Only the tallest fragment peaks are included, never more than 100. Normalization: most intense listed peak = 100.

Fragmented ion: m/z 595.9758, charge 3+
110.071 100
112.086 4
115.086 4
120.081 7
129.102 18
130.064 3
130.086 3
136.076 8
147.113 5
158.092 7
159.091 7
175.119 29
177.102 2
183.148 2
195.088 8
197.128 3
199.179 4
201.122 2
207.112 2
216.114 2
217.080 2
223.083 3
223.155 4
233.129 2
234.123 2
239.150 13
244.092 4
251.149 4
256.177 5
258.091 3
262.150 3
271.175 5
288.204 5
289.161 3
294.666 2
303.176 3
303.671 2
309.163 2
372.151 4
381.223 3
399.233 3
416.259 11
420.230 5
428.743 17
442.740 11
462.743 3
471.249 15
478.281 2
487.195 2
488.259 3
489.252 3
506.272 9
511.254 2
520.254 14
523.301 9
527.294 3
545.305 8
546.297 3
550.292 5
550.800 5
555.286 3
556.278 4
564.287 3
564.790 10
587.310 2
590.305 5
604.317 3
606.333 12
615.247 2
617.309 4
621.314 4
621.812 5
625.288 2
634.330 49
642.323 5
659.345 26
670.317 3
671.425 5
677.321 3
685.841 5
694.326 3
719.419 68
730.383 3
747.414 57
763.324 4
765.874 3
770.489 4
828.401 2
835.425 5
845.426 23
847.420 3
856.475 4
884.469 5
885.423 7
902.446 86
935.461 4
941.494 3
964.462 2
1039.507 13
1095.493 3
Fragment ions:
175.119  y1
288.204  y2
416.259  y3
545.305  y4
659.345  y5
845.426  y6
902.446  y7
1039.507  y8
520.254  y8++
765.874  y12++
256.177  b2
506.272  b4
634.330  b5
747.414  b6
884.469  b7
442.740  b7++
941.494  b8
471.249  b8++
564.287  b9++
621.314  b10++
158.092  y1-NH3
271.175  y2-NH3
399.233  y3-NH3
527.294  y4-H2O
642.323  y5-NH3
828.401  y6-NH3
885.423  y7-NH3
511.254  y8-H2O++
239.150  b2-NH3
120.081  b2-NH3++
488.259  b4-H2O
617.309  b5-NH3
730.383  b6-NH3
555.286  b9-H2O++
677.321  b11-NH3++
606.333  a5
719.419  a6
856.475  a7
590.305  parent-NH3+++
195.088  internal HG
223.155  internal LH-CO
244.092  internal NE
251.149  internal LH
372.151  internal NEQ
487.195  internal GWNE
110.071  H immonium
112.086  R-NH3 immonium
136.076  Y immonium
159.091  W immonium
621.812  b10++ iso1
Candidate: VRYSQLHGWNEQLR, very high
Mods: none; Molecular formula: C79H120N26O22; Theoretical neutral mass: 1784.9070 Da; Precursor error: -0.8 ppm; Residues the ladder does not order: V1-R2, Y3-S4

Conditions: The sample: run type: standard. For these spectra the fragmentation method was HCD. These are synthetic peptides, not a digest.